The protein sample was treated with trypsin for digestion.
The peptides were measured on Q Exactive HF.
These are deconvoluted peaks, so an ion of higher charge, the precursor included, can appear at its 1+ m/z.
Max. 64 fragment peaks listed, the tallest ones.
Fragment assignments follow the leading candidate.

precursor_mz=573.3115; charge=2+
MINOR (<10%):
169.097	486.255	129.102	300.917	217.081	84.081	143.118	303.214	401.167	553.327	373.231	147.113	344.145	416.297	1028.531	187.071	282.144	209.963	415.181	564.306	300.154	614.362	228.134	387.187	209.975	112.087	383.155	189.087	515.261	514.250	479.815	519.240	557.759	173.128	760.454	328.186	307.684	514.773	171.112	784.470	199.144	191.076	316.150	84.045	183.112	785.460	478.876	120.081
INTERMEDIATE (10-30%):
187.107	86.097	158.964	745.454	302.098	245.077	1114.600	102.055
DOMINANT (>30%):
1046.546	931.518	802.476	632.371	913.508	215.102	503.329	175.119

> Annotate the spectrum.
175.119 (y1), 303.214 (y2), 416.297 (y3), 503.329 (y4), 632.371 (y5), 745.454 (y6), 373.231 (y6(2+)), 802.476 (y7), 931.518 (y8), 1046.546 (y9), 215.102 (b2), 344.145 (b3), 401.167 (b4), 514.250 (b5), 486.255 (b9(2+)), 614.362 (y5-H2O), 307.684 (y5-H2O(2+)), 784.470 (y7-H2O), 913.508 (y8-H2O), 1028.531 (y9-H2O), 514.773 (y9-H2O(2+)), 515.261 (y9-NH3(2+)), 383.155 (b4-H2O), 187.107 (a2), 316.150 (a3), 564.306 (parent-H2O(2+)), 143.118 (GL-CO internal), 171.112 (GL internal), 187.071 (EG internal), 189.087 (ES-CO internal), 217.081 (ES internal), 245.077 (DE internal), 282.144 (EGL-H2O internal), 300.154 (EGL internal), 302.098 (DEG internal), 387.187 (GLES internal), 415.181 (DEGL internal), 84.045 (immonium E-H2O), 84.081 (immonium K-NH3), 86.097 (immonium L/I), 102.055 (immonium E), 112.087 (immonium R-NH3)

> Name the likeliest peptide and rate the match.
1. VDEGLESLKR [confident]

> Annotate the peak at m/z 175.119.
The ion y1 gives the peak at m/z 175.119; it corresponds to the last residue (R), charge 1+.

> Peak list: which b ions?
b2, b3, b4, b5 and b9.